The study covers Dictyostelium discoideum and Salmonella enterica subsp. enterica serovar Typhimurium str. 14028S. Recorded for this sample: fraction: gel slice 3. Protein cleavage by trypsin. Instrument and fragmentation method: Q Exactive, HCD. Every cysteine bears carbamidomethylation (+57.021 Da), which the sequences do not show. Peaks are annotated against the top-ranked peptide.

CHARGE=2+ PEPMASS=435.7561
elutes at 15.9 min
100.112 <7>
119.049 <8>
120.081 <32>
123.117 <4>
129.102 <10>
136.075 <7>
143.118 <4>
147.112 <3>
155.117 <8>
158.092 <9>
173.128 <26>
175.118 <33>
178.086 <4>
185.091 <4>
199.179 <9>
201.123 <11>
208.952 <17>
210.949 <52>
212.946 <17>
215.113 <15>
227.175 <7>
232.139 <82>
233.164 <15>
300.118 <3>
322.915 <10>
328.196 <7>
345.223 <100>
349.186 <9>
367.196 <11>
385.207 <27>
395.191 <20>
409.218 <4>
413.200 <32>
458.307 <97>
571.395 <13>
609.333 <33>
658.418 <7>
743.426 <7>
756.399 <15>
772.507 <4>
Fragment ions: 158.092 y1-NH3 | 173.128 internal SL-CO | 175.118 y1 | 185.091 a2 | 199.179 internal LL-CO | 201.123 internal SL | 215.113 y2-NH3 | 227.175 internal LL | 232.139 y2 | 300.118 b3 | 328.196 y3-NH3 | 345.223 y3 | 385.207 a4 | 395.191 b4-H2O | 413.200 b4 | 458.307 y4 | 571.395 y5 | 658.418 y6
Putative IDs:
1. (pyro)-QTSLLLGR | 0.99
Mass error: +0.7 ppm
Bond coverage: 6 of 7
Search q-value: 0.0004
Protein match: AP-2 complex subunit alpha-2 (ap2a1-1, Q86KI1)
Organism: Dictyostelium discoideum
Observed mass: 869.498 Da
Residues the ladder does not order: Q1-T2